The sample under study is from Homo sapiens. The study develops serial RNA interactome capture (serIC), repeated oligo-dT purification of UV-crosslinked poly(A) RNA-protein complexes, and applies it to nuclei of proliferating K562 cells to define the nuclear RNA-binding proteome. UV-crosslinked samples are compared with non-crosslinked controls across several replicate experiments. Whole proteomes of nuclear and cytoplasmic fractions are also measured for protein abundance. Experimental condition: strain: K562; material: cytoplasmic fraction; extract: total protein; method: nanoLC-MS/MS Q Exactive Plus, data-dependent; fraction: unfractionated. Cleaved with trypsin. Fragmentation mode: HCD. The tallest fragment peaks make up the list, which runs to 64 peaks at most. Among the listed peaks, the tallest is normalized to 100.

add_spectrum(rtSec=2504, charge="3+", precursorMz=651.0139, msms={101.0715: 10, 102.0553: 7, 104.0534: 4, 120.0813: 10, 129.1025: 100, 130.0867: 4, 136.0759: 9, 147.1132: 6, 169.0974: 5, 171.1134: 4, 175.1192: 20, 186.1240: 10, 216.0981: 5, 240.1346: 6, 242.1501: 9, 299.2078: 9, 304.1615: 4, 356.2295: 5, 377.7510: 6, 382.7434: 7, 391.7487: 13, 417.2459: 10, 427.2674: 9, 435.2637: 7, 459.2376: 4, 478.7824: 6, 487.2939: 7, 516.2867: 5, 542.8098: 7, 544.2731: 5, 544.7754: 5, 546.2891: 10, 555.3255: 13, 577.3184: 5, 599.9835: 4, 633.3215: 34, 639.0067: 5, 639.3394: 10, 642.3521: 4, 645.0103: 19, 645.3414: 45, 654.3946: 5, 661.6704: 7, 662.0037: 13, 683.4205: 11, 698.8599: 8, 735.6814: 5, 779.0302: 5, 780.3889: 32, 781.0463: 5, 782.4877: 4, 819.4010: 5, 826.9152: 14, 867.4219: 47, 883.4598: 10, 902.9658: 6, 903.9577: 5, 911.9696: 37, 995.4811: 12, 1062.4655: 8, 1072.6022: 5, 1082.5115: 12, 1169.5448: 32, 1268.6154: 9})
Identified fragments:
175.12	y1 +R
304.16	y2 +E
417.25	y3 +I
546.29	y4 +E
633.32	y5 +S
780.39	y6 +F
867.42	y7 +S
995.48	y8 +Q
1082.51	y9 +S
1169.54	y10 +S
1268.62	y11 +V
698.86	y12 2+ +K
826.92	y15 2+ +GAQ
883.46	y16 2+ +L
911.97	y17 2+ +G
186.12	b2 +KG
299.21	b3 +L
356.23	b4 +G
427.27	b5 +A
555.33	b6 +Q
683.42	b7 +K
782.49	b8 +V
391.75	b8 2+
435.26	b9 2+ +S
478.78	b10 2+ +S
542.81	b11 2+ +Q
902.97	y17-H2O 2+
169.10	b2-NH3
382.74	b8-H2O 2+
577.32	b12-H2O 2+
645.01	prec-H2O 3+
645.34	prec-NH3 3+
171.11	internal-GL
216.10	internal-SQ
242.15	internal-LGA
101.07	Imm-Q
102.06	Imm-E
120.08	Imm-F
Top candidate: KGLGAQKVSSQSFSEIER, probability 99%
Mods: none
Molecular formula: C83H139N25O29
Monoisotopic mass: 1950.0171 Da
Precursor error: +1.4 ppm
Matched intensity: 67%
Protein match: ADP-ribosylation factor GTPase-activating protein 2 (ARFGAP2, Q8N6H7)
Position in protein: 229-246